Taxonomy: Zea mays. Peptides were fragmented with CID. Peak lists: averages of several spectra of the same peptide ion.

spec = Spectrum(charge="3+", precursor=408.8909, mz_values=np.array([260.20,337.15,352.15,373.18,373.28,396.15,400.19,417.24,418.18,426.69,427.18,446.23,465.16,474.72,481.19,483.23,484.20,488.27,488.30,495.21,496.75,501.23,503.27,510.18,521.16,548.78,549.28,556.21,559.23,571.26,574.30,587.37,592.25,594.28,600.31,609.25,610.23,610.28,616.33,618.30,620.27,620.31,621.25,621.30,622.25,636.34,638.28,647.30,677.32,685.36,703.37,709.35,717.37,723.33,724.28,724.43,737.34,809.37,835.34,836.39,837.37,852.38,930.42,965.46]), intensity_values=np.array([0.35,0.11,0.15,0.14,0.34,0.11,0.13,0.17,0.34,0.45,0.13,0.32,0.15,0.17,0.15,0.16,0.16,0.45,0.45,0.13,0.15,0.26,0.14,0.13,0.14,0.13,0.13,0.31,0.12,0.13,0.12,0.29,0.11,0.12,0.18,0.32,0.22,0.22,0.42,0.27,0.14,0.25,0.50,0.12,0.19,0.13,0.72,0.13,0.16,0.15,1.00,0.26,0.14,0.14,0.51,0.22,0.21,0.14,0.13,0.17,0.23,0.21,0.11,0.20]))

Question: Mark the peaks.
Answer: 260.20 is y2, 373.28 is y3, 488.30 is y4, 587.37 is y5, 724.43 is y6, 548.78 is y9^2+, 501.23 is b4, 638.28 is b5, 737.34 is b6, 852.38 is b7, 426.69 is b7^2+, 965.46 is b8, 483.23 is b8^2+, 484.20 is b4-17, 620.27 is b5-18, 621.25 is b5-17, 835.34 is b7-17, 418.18 is b7-17^2+, 474.72 is b8-17^2+, 610.28 is a5, 709.35 is a6, 352.15 is int HVN[Deamidated], 396.15 is int EEH, 481.19 is int EHVN[Deamidated], 495.21 is int EEHV, 510.18 is int NEEH, 427.18 is b7^2+ 13C, 549.28 is y9^2+ 13C, 622.25 is b5-17 13C

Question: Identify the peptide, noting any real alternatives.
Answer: KNEEHVN[Deamidated]LIK
Match probability: 99%

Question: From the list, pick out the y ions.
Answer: y2, y3, y4, y5, y6 and y9.

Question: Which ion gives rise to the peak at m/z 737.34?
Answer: m/z 737.34 is due to b6, that is, the first 6 residues (KNEEHV), charge 1+.

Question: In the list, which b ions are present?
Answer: b4, b5, b6, b7 and b8.